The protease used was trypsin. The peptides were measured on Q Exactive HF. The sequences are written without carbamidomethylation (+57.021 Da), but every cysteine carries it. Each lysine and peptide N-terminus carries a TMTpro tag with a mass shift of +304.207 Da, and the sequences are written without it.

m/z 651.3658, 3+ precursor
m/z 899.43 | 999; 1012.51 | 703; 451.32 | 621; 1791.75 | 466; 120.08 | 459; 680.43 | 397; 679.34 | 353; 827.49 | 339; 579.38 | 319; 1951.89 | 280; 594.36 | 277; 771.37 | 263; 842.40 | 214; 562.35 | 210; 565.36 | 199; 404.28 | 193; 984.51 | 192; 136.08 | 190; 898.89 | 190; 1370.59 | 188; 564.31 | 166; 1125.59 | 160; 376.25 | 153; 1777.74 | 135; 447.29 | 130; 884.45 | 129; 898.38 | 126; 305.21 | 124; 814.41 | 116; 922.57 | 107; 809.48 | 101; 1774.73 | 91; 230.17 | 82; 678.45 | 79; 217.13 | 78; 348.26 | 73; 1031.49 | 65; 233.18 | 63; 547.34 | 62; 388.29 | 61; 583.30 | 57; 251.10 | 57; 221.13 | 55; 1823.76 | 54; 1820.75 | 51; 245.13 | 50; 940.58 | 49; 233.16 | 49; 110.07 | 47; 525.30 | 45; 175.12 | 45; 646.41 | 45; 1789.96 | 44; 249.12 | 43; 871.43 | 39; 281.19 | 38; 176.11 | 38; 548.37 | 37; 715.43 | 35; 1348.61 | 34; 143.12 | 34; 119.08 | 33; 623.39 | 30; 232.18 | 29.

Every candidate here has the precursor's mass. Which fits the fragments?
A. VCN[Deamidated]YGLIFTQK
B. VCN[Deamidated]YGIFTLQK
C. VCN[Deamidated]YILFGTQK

The answer is A. Matches among the b and y ions: 12 for A, 9 for B and 7 for C.

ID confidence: very high, 99%
Fragment annotation:
| m/z | ion |
|---|---|
| 120.08 | Imm-F |
| 136.08 | Imm-Y |
| 221.13 | int FT-CO |
| 249.12 | int FT |
| 305.21 | intact tag |
| 404.28 | b1 |
| 451.32 | y1 |
| 547.34 | y7-NH3(2+) |
| 562.35 | y2-NH3 |
| 564.31 | b2 |
| 579.38 | y2 |
| 679.34 | b3 |
| 680.43 | y3 |
| 809.48 | y4-H2O |
| 814.41 | a4 |
| 827.49 | y4 |
| 842.40 | b4 |
| 871.43 | a5 |
| 899.43 | b5 |
| 922.57 | y5-H2O |
| 940.58 | y5 |
| 984.51 | a6 |
| 1012.51 | b6 |
| 1125.59 | b7 |